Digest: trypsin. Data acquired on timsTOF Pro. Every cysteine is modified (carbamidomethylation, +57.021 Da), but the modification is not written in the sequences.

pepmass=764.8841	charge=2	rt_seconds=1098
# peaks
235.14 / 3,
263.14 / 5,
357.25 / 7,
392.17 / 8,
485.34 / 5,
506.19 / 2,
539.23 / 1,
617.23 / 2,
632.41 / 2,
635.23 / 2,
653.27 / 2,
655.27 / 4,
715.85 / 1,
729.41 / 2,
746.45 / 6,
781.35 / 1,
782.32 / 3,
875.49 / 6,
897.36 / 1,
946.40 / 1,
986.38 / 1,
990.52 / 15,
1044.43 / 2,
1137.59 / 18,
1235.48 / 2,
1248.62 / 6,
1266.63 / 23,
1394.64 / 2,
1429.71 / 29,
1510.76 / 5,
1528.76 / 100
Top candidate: VYEFDENFKPLK
Confidence: possible, 50%
Competing matches: VYEFDENFKPIK (possible, 50%)
I/L variants: identical fragment masses.
Observed mass: 1527.754 Da
Peak labels (first sequence): 1528.76 precursor+ | 1429.71 y11+ | 1266.63 y10+ | 1137.59 y9+ | 990.52 y8+ | 392.17 b3+ | 357.25 y3+ | 1248.62 y10-H2O+ | 746.45 y6+ | 875.49 y7+ | 485.34 y4+ | 263.14 b2+ | 235.14 a2+ | 632.41 y5+ | 1044.43 b8+ | 506.19 FDEN internal | 897.36 b7+